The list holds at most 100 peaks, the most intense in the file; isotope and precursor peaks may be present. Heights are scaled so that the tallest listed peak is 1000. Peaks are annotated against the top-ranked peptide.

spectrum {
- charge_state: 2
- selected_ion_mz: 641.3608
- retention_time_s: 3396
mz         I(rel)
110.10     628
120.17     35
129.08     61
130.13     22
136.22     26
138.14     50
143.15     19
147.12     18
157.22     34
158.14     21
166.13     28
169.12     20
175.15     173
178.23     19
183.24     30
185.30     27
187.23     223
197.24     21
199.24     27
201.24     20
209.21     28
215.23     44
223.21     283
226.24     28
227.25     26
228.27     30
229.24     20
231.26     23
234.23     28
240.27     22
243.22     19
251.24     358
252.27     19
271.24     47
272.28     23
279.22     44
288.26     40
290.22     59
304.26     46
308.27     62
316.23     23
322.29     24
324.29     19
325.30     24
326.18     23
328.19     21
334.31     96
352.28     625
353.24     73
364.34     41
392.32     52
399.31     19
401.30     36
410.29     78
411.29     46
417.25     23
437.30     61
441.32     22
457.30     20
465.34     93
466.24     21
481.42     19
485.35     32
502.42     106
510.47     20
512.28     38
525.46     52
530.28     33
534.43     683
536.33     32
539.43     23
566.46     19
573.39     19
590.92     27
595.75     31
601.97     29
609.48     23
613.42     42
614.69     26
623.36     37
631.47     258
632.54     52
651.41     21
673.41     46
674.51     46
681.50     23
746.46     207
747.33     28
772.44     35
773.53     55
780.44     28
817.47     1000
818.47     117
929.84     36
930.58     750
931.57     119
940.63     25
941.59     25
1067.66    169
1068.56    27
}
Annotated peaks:
ion	m/z
y1 +R	175.15
y2 +I	288.26
y3 +L	401.30
y4 +T	502.42
y5 +E	631.47
y6 +D	746.46
y7 +A	817.47
y8 +L	930.58
y9 +H	1067.66
y9++	534.43
b2 +TL	215.23
b3 +H	352.28
b4 +L	465.34
b5 +A	536.33
b6 +D	651.41
b7 +E	780.44
y2-NH3	271.24
y4-NH3	485.35
y5-H2O	613.42
b2-H2O	197.24
b3-H2O	334.31
a2	187.23
a3	324.29
a4	437.30
a6	623.36
Imm-H	110.10
b3 isotope	353.24
b4 isotope	466.24
y6 isotope	747.33
y7 isotope	818.47
y8 isotope	931.57
y9 isotope	1068.56
Call: TLHLADETLIR
Probability: 0.99
Modifications: none
Precursor error: -1.4 ppm
Bond coverage: 9 of 10
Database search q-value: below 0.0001
Measured neutral mass: 1280.707 Da
Order not shown by the fragments: T1-L2

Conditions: Sample details: organism: Salmonella enterica serovar Typhimurium; material: cells; medium: M9CA medium with glucose. Protease used: trypsin. These spectra were measured on Orbitrap Fusion Lumos. The fragment scans are low resolution (about ±0.5 m/z).